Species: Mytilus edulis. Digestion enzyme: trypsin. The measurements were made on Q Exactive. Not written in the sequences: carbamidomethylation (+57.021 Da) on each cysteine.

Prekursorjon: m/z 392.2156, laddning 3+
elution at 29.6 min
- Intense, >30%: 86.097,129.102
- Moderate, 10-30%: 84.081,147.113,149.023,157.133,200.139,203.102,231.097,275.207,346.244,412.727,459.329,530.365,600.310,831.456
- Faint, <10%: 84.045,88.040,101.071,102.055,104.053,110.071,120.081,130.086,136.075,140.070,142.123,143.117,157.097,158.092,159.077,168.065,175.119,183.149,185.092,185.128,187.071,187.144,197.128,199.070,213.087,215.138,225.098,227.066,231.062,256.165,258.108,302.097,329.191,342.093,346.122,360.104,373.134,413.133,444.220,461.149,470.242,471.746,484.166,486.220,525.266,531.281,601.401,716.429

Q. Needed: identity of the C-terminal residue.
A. Lysine (K).

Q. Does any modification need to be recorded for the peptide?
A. No, nothing to report.

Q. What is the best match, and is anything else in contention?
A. {"ITEDDAALAKK": "99%"}

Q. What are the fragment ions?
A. 84.05 -> imm. E-H2O | 84.08 -> imm. K-NH3 | 86.10 -> imm. L/I | 88.04 -> imm. D | 102.06 -> imm. E | 129.10 -> y1-H2O | 130.09 -> y1-NH3 | 147.11 -> y1 | 187.14 -> a2 | 197.13 -> b2-H2O | 215.14 -> b2 | 256.17 -> int(AAL) | 258.11 -> int(DAA) | 275.21 -> y2 | 302.10 -> int(DDA) | 342.09 -> int(EDD-H2O) | 346.12 -> int(TED) | 346.24 -> y3 | 360.10 -> int(EDD) | 373.13 -> int(DDAA) | 459.33 -> y4 | 461.15 -> int(TEDD) | 471.75 -> y9-H2O^2 | 530.37 -> y5 | 531.28 -> y10^2 | 601.40 -> y6 | 716.43 -> y7 | 831.46 -> y8